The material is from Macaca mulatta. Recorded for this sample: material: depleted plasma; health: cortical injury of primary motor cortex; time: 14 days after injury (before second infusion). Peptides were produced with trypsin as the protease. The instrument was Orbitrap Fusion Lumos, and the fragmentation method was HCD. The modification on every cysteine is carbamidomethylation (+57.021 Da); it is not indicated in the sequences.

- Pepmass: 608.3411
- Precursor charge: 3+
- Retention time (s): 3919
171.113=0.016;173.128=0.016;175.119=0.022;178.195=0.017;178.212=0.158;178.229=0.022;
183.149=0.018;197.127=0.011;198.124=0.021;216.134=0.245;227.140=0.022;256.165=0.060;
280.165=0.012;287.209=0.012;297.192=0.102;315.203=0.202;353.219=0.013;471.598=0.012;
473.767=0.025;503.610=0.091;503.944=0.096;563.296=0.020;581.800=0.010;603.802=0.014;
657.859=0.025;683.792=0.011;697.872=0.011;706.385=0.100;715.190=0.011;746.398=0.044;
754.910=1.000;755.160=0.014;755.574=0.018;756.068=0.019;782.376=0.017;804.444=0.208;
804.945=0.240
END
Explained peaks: 175.119 = y1; 473.767 = y7 2+; 657.859 = y10 2+; 706.385 = y11 2+; 754.910 = y12 2+; 503.610 = y12 3+; 804.444 = y13 2+; 216.134 = b2; 315.203 = b3; 697.872 = y11-NH3 2+; 746.398 = y12-NH3 2+; 198.124 = b2-H2O; 297.192 = b3-H2O; 287.209 = a3; 197.127 = internal VP; 563.296 = internal PPPRD; 503.944 = y12 3+ isotope; 804.945 = y13 2+ isotope
Top candidate: SKVPPPRDFHINLFR
Certainty: 90%
PTMs: none
Mass error: +0.7 ppm
Intensity explained: 84%
Protein match: Complement C2 (EGK_14737, A0A8J8XKY4)
Precursor neutral mass: 1822.001 Da
Residues the ladder does not order: S1-K2, P6-D8, F9-F14